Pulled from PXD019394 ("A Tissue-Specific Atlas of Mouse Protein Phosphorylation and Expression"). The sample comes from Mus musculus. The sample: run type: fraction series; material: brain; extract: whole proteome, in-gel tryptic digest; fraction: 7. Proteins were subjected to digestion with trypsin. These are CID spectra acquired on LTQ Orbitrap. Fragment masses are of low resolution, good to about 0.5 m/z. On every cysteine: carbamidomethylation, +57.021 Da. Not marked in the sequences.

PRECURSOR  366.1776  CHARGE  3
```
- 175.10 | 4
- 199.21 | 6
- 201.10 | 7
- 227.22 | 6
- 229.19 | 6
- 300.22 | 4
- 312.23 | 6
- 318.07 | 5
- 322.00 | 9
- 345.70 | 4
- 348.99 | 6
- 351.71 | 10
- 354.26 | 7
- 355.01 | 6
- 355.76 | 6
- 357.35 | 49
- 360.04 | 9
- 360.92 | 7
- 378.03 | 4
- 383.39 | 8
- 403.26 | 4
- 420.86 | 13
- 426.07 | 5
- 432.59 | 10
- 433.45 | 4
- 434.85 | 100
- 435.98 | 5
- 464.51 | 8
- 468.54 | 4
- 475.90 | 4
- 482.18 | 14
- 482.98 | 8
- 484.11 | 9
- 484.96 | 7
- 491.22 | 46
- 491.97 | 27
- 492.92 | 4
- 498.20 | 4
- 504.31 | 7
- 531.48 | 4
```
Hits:
1) EVQM(ox)GDFVR (0.60)
2) none of these (0.40)
Measured neutral mass: 1095.511 Da
Assigned peaks:
- 434.85: y7^2+
- 357.35: b3
- 484.11: y8^2+
- 504.31: b4
- 229.19: b2
- 175.10: y1